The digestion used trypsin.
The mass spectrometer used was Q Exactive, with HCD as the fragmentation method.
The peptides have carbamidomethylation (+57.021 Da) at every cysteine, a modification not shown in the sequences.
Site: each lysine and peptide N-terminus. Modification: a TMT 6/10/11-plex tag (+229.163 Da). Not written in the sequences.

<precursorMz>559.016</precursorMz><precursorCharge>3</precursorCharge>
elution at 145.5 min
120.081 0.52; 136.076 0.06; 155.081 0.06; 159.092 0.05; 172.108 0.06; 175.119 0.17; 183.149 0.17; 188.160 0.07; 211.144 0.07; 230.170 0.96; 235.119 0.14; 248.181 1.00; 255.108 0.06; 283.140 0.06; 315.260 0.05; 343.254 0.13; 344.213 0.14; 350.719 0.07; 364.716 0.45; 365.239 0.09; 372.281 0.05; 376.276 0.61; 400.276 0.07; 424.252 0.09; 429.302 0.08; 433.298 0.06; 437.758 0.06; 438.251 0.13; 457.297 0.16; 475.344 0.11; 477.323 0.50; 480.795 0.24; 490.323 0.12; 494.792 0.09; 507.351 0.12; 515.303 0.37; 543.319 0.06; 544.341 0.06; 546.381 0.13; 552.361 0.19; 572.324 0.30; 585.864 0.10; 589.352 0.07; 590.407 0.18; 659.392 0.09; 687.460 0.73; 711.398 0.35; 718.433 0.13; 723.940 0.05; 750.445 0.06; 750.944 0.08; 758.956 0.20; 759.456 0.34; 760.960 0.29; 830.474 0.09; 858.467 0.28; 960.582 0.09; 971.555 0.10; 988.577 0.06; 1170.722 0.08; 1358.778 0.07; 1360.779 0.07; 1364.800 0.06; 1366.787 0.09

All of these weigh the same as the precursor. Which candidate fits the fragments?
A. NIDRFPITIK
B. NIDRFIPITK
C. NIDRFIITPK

Choose B, NIDRFIPITK.

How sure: 99%
Ions assigned: 120.081 = F immonium; 183.149 = internal-IP-CO; 211.144 = internal-IP; 230.170 = cleaved tag; 344.213 = b1; 364.716 = b4++; 376.276 = y1; 429.302 = a2; 438.251 = b5++; 457.297 = b2; 477.323 = y2; 494.792 = b6++; 543.319 = b7++; 552.361 = y7++; 572.324 = b3; 590.407 = y3; 687.460 = y4; 711.398 = b4-NH3; 858.467 = b5-NH3; 960.582 = a6; 971.555 = b6-NH3; 988.577 = b6